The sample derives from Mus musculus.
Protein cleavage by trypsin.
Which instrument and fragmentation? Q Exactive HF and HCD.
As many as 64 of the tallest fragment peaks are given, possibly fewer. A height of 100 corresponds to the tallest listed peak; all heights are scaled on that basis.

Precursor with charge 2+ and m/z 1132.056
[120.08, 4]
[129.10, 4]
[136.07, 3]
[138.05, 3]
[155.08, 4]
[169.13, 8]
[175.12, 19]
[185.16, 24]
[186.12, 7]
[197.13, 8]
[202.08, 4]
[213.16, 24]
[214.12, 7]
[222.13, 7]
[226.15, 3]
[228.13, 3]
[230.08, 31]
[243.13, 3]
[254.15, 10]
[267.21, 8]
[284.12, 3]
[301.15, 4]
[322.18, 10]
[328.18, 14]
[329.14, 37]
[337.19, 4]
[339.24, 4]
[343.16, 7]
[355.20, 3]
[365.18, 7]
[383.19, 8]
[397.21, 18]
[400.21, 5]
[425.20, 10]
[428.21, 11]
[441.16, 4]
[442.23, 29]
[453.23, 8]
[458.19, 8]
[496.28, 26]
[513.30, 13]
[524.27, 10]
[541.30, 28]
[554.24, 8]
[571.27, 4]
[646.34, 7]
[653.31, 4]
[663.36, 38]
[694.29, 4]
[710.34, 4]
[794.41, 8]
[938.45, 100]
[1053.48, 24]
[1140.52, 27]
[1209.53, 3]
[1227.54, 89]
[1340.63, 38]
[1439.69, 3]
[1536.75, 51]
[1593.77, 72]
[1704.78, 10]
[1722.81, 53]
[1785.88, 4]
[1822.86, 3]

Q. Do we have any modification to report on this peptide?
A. Yes, this peptide has deamidation on N13.

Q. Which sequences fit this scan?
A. LVDNVEGPVISSN[+0.9840]GSMPLMFR
Reliability: 99%
Also possible: none

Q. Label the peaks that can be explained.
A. 175.12 y1; 322.18 y2; 453.23 y3; 663.36 y5; 794.41 y6; 938.45 y8; 1053.48 y9; 1140.52 y10; 1227.54 y11; 1340.63 y12; 1439.69 y13; 1536.75 y14; 1593.77 y15; 1722.81 y16; 213.16 b2; 328.18 b3; 442.23 b4; 541.30 b5; 646.34 y5-NH3; 1209.53 y11-H2O; 425.20 b4-NH3; 524.27 b5-NH3; 653.31 b6-NH3; 710.34 b7-NH3; 185.16 a2; 513.30 a5; 155.08 int GP; 169.13 int PV-CO; 186.12 int NV-CO; 197.13 int PV; 202.08 int DN-CO; 214.12 int NV; 230.08 int DN; 254.15 int GPV; 284.12 int EGP; 329.14 int VDN; 343.16 int NVE; 383.19 int VEGP; 428.21 int VDNV; 458.19 int DNVE; 120.08 imm(F)

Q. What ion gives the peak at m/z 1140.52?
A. The signal at m/z 1140.52 is annotated y10: the last 10 residues (SNGSMPLMFR), charge 1+.